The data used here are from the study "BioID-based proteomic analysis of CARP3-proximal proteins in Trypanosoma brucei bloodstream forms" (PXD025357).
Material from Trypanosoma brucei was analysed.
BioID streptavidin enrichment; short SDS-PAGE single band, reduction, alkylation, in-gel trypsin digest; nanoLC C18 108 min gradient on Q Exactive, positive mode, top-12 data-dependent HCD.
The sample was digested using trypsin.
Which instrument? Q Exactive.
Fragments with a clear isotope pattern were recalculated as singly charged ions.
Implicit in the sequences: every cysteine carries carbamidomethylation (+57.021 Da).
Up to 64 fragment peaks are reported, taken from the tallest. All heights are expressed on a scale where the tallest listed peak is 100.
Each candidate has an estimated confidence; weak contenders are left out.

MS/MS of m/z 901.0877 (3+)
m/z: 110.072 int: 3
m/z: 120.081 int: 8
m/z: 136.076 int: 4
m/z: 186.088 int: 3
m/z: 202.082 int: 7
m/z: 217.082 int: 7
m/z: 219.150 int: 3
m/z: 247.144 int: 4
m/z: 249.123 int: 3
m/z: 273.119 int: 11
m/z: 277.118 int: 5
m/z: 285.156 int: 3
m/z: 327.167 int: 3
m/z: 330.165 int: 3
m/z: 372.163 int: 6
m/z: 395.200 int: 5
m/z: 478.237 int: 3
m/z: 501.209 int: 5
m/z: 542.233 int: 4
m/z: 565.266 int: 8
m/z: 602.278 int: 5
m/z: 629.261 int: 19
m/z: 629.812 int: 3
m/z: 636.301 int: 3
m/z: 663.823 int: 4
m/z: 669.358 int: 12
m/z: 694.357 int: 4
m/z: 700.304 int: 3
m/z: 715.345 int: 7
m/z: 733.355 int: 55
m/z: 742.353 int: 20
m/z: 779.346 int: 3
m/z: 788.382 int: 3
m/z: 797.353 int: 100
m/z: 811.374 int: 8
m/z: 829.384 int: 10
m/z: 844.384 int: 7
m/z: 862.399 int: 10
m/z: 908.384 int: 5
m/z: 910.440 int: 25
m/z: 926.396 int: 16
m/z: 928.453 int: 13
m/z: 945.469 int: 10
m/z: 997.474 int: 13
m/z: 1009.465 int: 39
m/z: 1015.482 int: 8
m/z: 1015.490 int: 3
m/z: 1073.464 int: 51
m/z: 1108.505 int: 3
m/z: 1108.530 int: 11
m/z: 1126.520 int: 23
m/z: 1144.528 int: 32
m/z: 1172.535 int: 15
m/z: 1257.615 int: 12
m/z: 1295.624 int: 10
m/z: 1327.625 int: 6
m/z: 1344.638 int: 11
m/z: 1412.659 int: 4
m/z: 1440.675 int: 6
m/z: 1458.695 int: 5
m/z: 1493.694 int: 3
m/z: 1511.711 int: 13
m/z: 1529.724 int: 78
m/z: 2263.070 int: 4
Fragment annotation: 395.20: y3 +M(ox)TK, 542.23: y4 +M(ox), 700.30: y6 +AS, 797.35: y7 +P, 926.40: y8 +E, 1073.46: y9 +F, 1172.54: y10 +V, 372.16: b3 +AYH, 501.21: b4 +E, 629.26: b5 +Q, 742.35: b6 +L, 829.38: b7 +S, 928.45: b8 +V, 1015.48: b9 +S, 1144.53: b10 +E, 1257.62: b11 +I, 1344.64: b12 +S, 1458.70: b13 +N, 1529.72: b14 +A, 478.24: y4-CH4SO, 565.27: y5-CH4SO, 636.30: y6-CH4SO, 733.36: y7-CH4SO, 779.35: y7-H2O, 862.40: y8-CH4SO, 908.38: y8-H2O, 1009.47: y9-CH4SO, 1108.53: y10-CH4SO, 811.37: b7-H2O, 910.44: b8-H2O, 997.47: b9-H2O, 1126.52: b10-H2O, 1327.63: b12-NH3, 663.82: b12-H2O²⁺, 1440.68: b13-H2O, 1511.71: b14-H2O, 186.09: internal NA, 202.08: internal SN, 217.08: internal SE, 219.15: internal VF-CO, 247.14: internal VF, 249.12: internal FE-CO, 273.12: internal SNA, 277.12: internal FE, 285.16: internal NAV, 330.17: internal SEI, 110.07: imm. H, 120.08: imm. F, 136.08: imm. Y
Suggested sequence: AYHEQLSVSEISNAVFEPASM(ox)M(ox)TK, probability 0.99
Modified residues: oxidation on M21 and oxidation on M22; Elemental formula: C116H181N29O41S2; Calculated mass: 2700.2411 Da; Mass error: +0.1 ppm; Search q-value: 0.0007; Protein's organism: Trypanosoma brucei; Neutral mass: 2700.241 Da; Residues the ladder does not order: A1-H3, A19-S20, M22-K24